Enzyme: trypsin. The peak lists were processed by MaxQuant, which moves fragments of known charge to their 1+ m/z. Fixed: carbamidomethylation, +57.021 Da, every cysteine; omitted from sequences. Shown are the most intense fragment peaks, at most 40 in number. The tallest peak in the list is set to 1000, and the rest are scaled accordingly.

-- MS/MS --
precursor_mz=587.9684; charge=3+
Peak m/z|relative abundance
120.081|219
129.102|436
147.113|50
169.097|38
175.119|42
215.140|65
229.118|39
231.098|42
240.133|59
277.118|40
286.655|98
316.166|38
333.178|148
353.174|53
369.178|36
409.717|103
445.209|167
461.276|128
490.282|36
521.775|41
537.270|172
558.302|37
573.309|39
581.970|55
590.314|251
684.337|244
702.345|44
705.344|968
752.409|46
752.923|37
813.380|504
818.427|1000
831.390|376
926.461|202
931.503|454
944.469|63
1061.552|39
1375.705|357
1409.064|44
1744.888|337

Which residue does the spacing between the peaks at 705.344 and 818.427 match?
Gap: 113.083 | Match: leucine or isoleucine (L/I) | Residue mass: 113.084

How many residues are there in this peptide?
The peptide has 15 residues.

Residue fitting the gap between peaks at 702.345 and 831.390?
gap=129.045; residue=glutamate (E); residue mass=129.043

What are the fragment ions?
mz,ion
147.11,y1
333.18,y3
461.28,y4
590.31,y5
705.34,y6
353.17,y6^2
818.43,y7
409.72,y7^2
931.50,y8
1375.71,y12
752.41,y13^2
702.35,b6
831.39,b7
944.47,b8
129.10,y1-H2O
286.66,y5-H2O^2
521.78,y9-H2O^2
369.18,b3-H2O
537.27,b5-H2O
684.34,b6-H2O
813.38,b7-H2O
926.46,b8-H2O
231.10,a2
581.97,prec-H2O^3
169.10,internal PA
229.12,internal ID
277.12,internal FE
316.17,internal PAF
445.21,internal PAFE
120.08,immonium F

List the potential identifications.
{"EEKPAFEIIDEKGEK": "very strong"}

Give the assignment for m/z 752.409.
The peak at m/z 752.409 is assigned to y13^2, which represents the last 13 residues (KPAFEIIDEKGEK), charge 2+.